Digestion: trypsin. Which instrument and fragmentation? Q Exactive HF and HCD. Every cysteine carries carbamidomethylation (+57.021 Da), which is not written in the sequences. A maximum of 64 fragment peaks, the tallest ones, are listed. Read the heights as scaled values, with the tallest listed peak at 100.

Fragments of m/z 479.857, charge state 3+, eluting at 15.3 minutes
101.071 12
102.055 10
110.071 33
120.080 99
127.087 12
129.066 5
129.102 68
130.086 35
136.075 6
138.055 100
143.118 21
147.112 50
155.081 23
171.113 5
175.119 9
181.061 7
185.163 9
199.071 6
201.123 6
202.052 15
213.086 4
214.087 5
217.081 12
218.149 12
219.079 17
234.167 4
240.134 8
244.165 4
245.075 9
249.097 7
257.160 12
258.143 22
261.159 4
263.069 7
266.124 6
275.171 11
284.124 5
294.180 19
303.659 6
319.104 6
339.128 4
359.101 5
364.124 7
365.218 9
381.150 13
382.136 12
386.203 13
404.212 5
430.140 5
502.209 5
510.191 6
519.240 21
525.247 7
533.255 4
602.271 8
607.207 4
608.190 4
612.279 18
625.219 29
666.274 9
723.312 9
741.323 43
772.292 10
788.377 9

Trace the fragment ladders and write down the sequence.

The neutral mass of the precursor (m/z 479.857, 3+) is 1436.549 Da.

The y ladder begins at 19.018 (water plus a proton) and is read from the C-terminus:
y1 147.112: +128.094 = K
y2 275.171: +128.059 = Q
y3 404.212: +129.041 = E
y4 519.240: +115.028 = D
y5 666.274: +147.034 = M(+15.99)
MH+ - last y ion: 771.28 = a stretch that the mass alone does not identify

b ladder, read from the N-terminal end, beginning with a proton (1.007):
b2 245.075: +244.068 = a gap, perhaps D + E
b3 382.136: +137.061 = H
b4 510.191: +128.055 = Q
b5 625.219: +115.028 = D
b6 772.292: +147.073 = F

Sequence with mass gaps: [244.068 Da]HQDFM(+15.99)DEQK.

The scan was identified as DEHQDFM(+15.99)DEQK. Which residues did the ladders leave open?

Gap 244.068 -> DE (244.070)
The whole peptide comes to 1436.551 Da, against 1436.549 measured.

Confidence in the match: 99%
Fragment matches: Imm-Q (101.071), Imm-E (102.055), Imm-H (110.071), Imm-F (120.080), y1-18 (129.102), y1-17 (130.086), y1 (147.112), a2 (217.081), b2 (245.075), y2-18 (257.160), y2-17 (258.143), internal M(+15.99)D (263.069), internal HQ (266.124), y2 (275.171), b3-18 (364.124), internal HQD (381.150), b3 (382.136), y3-18 (386.203), y3 (404.212), y4-17 (502.209), b4 (510.191), y4 (519.240), b5-18 (607.207), b5-17 (608.190), b5 (625.219), y5 (666.274), b6 (772.292)
Another precursor seems to contribute: AM(+15.99)ESCAFK, charge 2, m/z 480.20; its peaks: b2 (219.079), y2 (294.180), y3 (365.218), y4 (525.247), y5 (612.279), y6 (741.323)